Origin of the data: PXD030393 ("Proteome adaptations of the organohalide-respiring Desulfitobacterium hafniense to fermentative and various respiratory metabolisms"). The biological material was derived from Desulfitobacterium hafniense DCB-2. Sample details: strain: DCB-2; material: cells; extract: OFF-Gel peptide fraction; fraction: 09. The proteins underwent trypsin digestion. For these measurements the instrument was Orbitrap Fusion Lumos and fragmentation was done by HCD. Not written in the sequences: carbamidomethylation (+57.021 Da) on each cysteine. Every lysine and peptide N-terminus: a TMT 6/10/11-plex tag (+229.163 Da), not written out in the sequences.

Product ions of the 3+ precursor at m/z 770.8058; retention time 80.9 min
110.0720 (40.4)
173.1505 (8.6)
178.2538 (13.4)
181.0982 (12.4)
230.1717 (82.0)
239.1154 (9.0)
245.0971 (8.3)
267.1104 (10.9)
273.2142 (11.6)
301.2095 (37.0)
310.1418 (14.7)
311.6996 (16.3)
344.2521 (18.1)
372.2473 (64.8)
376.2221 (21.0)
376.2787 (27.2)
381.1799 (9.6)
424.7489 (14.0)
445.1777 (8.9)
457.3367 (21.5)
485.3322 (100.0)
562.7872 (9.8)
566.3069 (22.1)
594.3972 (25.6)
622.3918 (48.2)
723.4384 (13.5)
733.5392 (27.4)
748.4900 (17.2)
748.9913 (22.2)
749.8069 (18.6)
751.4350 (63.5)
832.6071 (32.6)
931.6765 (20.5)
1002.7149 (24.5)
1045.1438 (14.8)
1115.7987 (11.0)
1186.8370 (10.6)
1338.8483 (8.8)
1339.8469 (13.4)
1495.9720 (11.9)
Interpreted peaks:
376.2787  y1
733.5392  y2
832.6071  y3
931.6765  y4
1002.7149  y5
1115.7987  y6
1186.8370  y7
301.2095  b1
372.2473  b2
485.3322  b3
622.3918  b4
311.6996  b4^2
751.4350  b5
376.2221  b5^2
424.7489  b6^2
562.7872  b8^2
1495.9720  y10-CH4SO
273.2142  a1
344.2521  a2
457.3367  a3
594.3972  a4
723.4384  a5
239.1154  HE-CO internal
245.0971  PM(+15.99) internal
267.1104  HE internal
445.1777  PM(+15.99)EA internal
110.0720  Imm-H
230.1717  intact tag
Top candidate: AALHEPM(+15.99)EALAVVKK
How sure: 0.99
Lower-ranked matches: none
Chemical formula: C96[13C]12H183N22[15N]3O27S | Theoretical neutral mass: 2309.3750 Da | Matched intensity: 82% | Source protein: Large ribosomal subunit protein uL1 (rplA, B8G1V1) | Protein positions: 18-32 | Organism: Desulfitobacterium hafniense | Measured neutral mass: 2309.396 Da